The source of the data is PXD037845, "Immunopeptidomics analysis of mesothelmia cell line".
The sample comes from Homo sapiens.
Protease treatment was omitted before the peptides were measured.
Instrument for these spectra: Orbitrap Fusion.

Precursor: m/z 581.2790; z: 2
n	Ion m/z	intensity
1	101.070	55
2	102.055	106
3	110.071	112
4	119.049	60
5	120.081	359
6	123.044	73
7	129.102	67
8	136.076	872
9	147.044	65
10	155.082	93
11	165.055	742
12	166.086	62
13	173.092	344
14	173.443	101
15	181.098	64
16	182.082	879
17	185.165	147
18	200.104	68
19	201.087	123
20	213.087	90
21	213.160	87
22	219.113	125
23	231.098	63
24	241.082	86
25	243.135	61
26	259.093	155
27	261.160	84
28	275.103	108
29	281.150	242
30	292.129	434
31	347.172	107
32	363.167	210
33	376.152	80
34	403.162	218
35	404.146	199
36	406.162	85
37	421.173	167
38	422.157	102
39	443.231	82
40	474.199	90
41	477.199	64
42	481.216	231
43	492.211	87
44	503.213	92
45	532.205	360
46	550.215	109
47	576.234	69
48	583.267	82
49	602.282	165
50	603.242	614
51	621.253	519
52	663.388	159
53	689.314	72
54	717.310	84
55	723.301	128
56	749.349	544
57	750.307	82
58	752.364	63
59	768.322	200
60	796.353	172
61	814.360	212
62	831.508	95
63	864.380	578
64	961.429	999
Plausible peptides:
  EEYQAFLVY [very high, 99%]
Modified residues: none
Error: +3.8 ppm
Backbone bonds with an ion: 7 of 8
Species: Homo sapiens
Precursor neutral mass: 1160.543 Da
Stretches of unproven order: none
Peak labels: 101.070: imm Q, 102.055: a1, 120.081: imm F, 136.076: imm Y, 182.082: y1, 185.165: LV-CO internal, 200.104: QA internal, 213.160: LV internal, 219.113: AF internal, 231.098: a2, 241.082: b2-H2O, 259.093: b2, 261.160: FL internal, 281.150: y2, 292.129: YQ internal, 347.172: QAF internal, 363.167: YQA internal, 403.162: EYQ-H2O internal, 404.146: b3-H2O, 421.173: EYQ internal, 422.157: b3, 492.211: EYQA internal, 532.205: b4-H2O, 550.215: b4, 603.242: b5-H2O, 621.253: b5, 750.307: b6-H2O, 768.322: b6, 864.380: b7-NH3